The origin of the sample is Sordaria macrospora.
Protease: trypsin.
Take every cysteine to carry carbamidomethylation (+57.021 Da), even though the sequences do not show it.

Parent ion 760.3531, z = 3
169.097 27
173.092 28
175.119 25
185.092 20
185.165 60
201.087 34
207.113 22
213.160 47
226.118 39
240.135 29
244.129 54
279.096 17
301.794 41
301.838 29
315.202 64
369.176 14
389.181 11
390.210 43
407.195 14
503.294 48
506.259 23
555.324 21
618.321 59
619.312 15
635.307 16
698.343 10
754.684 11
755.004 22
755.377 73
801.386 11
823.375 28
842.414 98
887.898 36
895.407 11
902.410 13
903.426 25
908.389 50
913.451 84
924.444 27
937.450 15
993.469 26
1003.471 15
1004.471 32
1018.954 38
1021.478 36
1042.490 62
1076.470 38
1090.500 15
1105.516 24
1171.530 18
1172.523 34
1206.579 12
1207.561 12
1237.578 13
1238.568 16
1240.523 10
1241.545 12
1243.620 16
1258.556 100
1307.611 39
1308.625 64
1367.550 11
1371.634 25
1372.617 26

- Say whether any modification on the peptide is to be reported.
  No reportable modification.

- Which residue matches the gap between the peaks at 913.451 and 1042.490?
  The difference is 129.039, which corresponds to glutamate (E), residue mass 129.043.

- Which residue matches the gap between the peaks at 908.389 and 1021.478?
  Taking the difference yields 113.089, in agreement with leucine or isoleucine (L/I), residue mass 113.084.

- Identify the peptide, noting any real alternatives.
  KDYVESGEISEEASHDISQR
Confidence in the match: confident, 99%

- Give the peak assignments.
  1258.556: y(11)
842.414: y(7)
913.451: y(8)
755.377: y(6)
1042.490: y(9)
618.321: y(5)
244.129: b(2)
908.389: b(8)
503.294: y(4)
390.210: y(3)
226.118: b(2)-H2O
1021.478: b(9)
201.087: internal EA
1004.471: b(9)-NH3
173.092: internal EA-CO
1371.634: y(12)
175.119: y(1)
506.259: b(4)
1171.530: y(10)
279.096: internal DY
635.307: b(5)
1003.471: b(9)-H2O
1090.500: b(10)-H2O
407.195: b(3)
1237.578: b(11)
1241.545: y(11)-NH3
754.684: prec-NH3+++
389.181: b(3)-H2O

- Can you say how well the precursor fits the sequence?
  The calculated m/z equals 760.3523; accordingly, the error equals +1.1 ppm.

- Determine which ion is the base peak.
  m/z 1258.556 is labelled y(11), which refers to the last 11 residues (SEEASHDISQR), charge 1+.